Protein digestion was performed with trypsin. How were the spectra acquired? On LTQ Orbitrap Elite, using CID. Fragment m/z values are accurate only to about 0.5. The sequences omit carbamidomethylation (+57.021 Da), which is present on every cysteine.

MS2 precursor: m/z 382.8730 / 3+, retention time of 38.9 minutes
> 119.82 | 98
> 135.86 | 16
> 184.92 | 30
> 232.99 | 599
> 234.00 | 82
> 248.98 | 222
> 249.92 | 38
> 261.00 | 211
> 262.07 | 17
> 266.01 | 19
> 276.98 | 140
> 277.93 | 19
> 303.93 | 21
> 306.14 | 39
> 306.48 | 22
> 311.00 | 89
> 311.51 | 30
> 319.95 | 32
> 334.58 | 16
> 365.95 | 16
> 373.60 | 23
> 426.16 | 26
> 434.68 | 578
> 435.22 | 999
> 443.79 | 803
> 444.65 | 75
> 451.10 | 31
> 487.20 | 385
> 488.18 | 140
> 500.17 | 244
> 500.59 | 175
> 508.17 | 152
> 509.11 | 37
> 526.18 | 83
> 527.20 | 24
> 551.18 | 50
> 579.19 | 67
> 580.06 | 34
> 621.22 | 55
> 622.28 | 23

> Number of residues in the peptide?
Peptide length = 9 residues.

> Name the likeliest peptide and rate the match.
FIQHLGFER - 99%

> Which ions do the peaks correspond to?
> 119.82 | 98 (n/a)
> 135.86 | 16 (n/a)
> 184.92 | 30 (n/a)
> 232.99 | 599 (a2)
> 234.00 | 82 (n/a)
> 248.98 | 222 (n/a)
> 249.92 | 38 (n/a)
> 261.00 | 211 (b2)
> 262.07 | 17 (n/a)
> 266.01 | 19 (n/a)
> 276.98 | 140 (n/a)
> 277.93 | 19 (n/a)
> 303.93 | 21 (y2)
> 306.14 | 39 (n/a)
> 306.48 | 22 (n/a)
> 311.00 | 89 (y5^2+ or b5-H2O^2+)
> 311.51 | 30 (n/a)
> 319.95 | 32 (n/a)
> 334.58 | 16 (n/a)
> 365.95 | 16 (n/a)
> 373.60 | 23 (n/a)
> 426.16 | 26 (n/a)
> 434.68 | 578 (y7-H2O^2+)
> 435.22 | 999 (n/a)
> 443.79 | 803 (y7^2+)
> 444.65 | 75 (n/a)
> 451.10 | 31 (y3)
> 487.20 | 385 (b8^2+)
> 488.18 | 140 (n/a)
> 500.17 | 244 (y8^2+)
> 500.59 | 175 (n/a)
> 508.17 | 152 (y4)
> 509.11 | 37 (y4 M+1)
> 526.18 | 83 (b4)
> 527.20 | 24 (b4 M+1)
> 551.18 | 50 (n/a)
> 579.19 | 67 (n/a)
> 580.06 | 34 (n/a)
> 621.22 | 55 (n/a)
> 622.28 | 23 (n/a)

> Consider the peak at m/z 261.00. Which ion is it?
m/z 261.00 is due to b2, that is, the first 2 residues (FI), charge 1+.

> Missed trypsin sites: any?
No missed sites.

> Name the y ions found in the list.
y2, y3, y4, y7 and y8.

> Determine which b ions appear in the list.
b2, b4 and b8.